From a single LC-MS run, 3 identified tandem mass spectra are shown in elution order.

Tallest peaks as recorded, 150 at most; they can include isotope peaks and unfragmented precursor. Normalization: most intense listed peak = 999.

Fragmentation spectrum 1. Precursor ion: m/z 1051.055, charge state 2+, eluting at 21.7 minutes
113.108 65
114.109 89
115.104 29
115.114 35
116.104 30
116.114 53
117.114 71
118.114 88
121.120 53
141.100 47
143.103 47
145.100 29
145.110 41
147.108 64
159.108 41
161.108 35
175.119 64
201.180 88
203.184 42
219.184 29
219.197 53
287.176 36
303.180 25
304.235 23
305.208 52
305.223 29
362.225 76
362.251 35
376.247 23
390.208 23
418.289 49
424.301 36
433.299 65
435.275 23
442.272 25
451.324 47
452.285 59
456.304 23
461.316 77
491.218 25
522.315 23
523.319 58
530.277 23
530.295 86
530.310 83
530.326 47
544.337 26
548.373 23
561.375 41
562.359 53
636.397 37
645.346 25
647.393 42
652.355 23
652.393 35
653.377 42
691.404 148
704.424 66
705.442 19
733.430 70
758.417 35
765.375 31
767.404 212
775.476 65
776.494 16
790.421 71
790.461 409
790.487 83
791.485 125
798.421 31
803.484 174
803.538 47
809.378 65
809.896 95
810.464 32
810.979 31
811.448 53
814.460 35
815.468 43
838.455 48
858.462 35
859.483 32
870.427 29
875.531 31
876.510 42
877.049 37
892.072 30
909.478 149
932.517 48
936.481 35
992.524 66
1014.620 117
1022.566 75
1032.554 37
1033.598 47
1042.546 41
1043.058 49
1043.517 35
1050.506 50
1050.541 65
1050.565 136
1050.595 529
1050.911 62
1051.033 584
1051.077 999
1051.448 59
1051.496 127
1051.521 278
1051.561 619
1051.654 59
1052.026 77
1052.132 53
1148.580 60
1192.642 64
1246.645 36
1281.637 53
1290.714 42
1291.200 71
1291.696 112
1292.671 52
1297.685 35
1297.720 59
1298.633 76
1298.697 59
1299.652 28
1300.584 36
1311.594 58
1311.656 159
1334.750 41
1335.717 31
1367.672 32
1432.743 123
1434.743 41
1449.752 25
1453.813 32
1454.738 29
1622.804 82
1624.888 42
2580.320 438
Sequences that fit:
- [iTRAQ8plex]-FAEDAALSSN[Deamidated]GPPPPAVR [99%]
Cleavages seen: 12 of 17
Peak assignments:
y8 790.46
b4 767.40
b10 1311.66
b6 909.48
y15-NH3 1432.74
reporter ion 114.11
reporter ion 118.11
b7 1022.57
reporter ion 117.11
y7 733.43
y10 992.52
reporter ion 113.11
y1 175.12
y12 1192.64
b1 452.29
b2 523.32
reporter ion 116.11
reporter ion 121.12
p-NH3^2 1042.55
y6 636.40
y13-NH3 1246.65
reporter ion 115.11
reporter ion 116.10
reporter ion 115.10
y4 442.27
y15 1449.75
b3 652.36
y5-NH3 522.32

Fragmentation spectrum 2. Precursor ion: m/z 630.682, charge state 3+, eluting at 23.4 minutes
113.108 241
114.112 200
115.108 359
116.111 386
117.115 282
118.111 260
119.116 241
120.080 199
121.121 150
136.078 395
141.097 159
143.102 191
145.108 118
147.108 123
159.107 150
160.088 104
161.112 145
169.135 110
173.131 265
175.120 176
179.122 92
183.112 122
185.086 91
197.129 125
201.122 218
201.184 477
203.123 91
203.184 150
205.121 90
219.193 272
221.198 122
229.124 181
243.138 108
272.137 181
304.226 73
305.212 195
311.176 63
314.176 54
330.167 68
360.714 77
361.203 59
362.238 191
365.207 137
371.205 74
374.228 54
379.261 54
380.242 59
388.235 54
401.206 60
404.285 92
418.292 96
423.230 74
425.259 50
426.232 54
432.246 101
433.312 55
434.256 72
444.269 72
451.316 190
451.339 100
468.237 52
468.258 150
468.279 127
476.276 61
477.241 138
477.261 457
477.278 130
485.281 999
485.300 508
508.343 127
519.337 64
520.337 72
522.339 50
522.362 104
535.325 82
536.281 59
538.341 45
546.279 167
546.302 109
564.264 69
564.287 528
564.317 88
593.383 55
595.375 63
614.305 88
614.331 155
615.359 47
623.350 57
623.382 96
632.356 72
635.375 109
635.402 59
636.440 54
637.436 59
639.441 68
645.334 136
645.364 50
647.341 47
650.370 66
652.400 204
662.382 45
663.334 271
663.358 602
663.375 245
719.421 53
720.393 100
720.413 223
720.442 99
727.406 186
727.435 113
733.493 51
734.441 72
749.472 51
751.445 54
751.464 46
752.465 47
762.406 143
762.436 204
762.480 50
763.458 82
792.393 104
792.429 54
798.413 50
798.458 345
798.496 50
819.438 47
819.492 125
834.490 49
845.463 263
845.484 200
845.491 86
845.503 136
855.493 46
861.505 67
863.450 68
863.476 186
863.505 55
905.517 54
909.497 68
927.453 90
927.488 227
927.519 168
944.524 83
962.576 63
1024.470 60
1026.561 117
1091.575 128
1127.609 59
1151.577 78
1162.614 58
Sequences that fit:
- [iTRAQ8plex]-GN[Deamidated]SVVTVEALEPVNR picked at isotope +1 [90%]
Cleavages seen: 13 of 14
Peak assignments:
y4 485.28
b4 663.36
b3 564.29
b2 477.26
reporter ion 116.11
reporter ion 115.11
y7 798.46
reporter ion 117.12
b6-H2O 845.46
reporter ion 118.11
y12^2 663.38
reporter ion 113.11
reporter ion 119.12
y8 927.49
b5 762.44
reporter ion 114.11
cleaved tag 305.21
b1 362.24
y6 727.41
b6 863.48
y2-NH3 272.14
y1 175.12
b3-H2O 546.28
y5 614.33
reporter ion 121.12
y4-NH3 468.26
b8 1091.58
y9 1026.56
y10^2 564.32
b7-H2O 944.52
y3-NH3 371.21
TVE internal 330.17
y8-H2O 909.50
N[Deamidated]SVV internal 401.21
y10 1127.61
b9 1162.61
y3 388.24

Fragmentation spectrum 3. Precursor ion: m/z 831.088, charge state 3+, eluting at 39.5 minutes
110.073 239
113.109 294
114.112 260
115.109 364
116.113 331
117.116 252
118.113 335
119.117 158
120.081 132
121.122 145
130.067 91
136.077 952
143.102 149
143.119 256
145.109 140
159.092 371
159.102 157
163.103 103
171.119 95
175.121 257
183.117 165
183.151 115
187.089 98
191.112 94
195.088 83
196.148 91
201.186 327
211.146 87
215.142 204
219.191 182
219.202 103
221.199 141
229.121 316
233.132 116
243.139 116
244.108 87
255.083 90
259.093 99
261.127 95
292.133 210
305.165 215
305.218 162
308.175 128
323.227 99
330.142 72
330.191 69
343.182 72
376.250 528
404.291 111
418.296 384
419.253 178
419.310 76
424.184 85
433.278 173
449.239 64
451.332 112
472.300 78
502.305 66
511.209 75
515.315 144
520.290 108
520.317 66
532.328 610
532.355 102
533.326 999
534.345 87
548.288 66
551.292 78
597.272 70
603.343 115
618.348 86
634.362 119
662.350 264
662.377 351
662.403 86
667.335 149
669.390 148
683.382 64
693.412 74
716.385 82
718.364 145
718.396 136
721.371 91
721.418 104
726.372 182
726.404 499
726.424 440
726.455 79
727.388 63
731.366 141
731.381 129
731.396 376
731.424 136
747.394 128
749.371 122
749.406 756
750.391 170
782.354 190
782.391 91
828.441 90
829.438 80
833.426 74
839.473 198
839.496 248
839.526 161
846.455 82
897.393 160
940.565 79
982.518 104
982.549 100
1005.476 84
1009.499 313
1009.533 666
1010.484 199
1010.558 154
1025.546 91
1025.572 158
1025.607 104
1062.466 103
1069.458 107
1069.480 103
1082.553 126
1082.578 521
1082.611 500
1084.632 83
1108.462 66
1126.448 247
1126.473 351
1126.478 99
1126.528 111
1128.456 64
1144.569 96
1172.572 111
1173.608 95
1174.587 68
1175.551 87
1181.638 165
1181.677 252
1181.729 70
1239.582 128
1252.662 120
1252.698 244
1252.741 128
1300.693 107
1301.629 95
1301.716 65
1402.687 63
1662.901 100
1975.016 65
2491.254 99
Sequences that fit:
- [iTRAQ8plex]-AGSM[Oxidation]DN[Deamidated]GDGIAVGWLGHPIFR [95%]
Cleavages seen: 16 of 20
Peak assignments:
y4 532.33
b1 376.25
y9 1082.58
y6 726.40
imm. W 159.09
reporter ion 115.11
b9 1126.47
reporter ion 118.11
reporter ion 116.11
reporter ion 113.11
reporter ion 114.11
y1 175.12
reporter ion 117.12
y10 1181.68
y7 839.50
y11 1252.70
imm. H 110.07
y2-NH3 305.17
b5 782.35
b2 433.28
b6 897.39
reporter ion 119.12
y8 1025.57
b4 667.34
y5 669.39
reporter ion 121.12
LGH internal 308.18
b4-CH4SO 603.34
b8 1069.46
b9-CH4SO 1062.47
p 2491.25
b10-CH4SO 1175.55
y11-NH3^2 618.35
y16-H2O^2 846.46
b9-H2O 1108.46
b3-H2O 502.31
b13-CH4SO 1402.69

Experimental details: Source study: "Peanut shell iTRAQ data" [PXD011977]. The sample was sourced from Arachis hypogaea. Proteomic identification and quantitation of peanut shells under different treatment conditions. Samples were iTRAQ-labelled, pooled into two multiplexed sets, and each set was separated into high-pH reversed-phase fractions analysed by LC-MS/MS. The sample: run type: fraction series; material: shell; extract: high-pH reversed-phase peptide fraction; itraq channels: mixed treatment conditions. Protein cleavage by trypsin. The peptides were measured on TripleTOF 5600.